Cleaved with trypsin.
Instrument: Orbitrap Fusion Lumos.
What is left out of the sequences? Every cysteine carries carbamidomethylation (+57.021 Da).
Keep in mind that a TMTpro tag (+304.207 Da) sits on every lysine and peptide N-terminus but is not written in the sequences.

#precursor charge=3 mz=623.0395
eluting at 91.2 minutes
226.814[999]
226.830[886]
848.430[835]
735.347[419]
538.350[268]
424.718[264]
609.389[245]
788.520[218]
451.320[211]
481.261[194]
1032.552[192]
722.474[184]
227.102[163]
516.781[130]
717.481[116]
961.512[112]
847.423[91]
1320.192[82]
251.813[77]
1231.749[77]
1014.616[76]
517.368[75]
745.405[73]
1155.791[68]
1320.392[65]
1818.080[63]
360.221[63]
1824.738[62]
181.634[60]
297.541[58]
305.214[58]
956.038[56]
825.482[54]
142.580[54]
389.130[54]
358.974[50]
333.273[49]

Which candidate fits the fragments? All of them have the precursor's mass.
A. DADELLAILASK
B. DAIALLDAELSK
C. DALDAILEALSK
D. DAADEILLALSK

DADELLAILASK, listed as A.

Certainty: 0.99
Explained peaks: 305.214 = whole tag, 451.320 = y1, 538.350 = y2, 609.389 = y3, 722.474 = y4, 735.347 = b4, 848.430 = b5, 961.512 = b6, 1032.552 = b7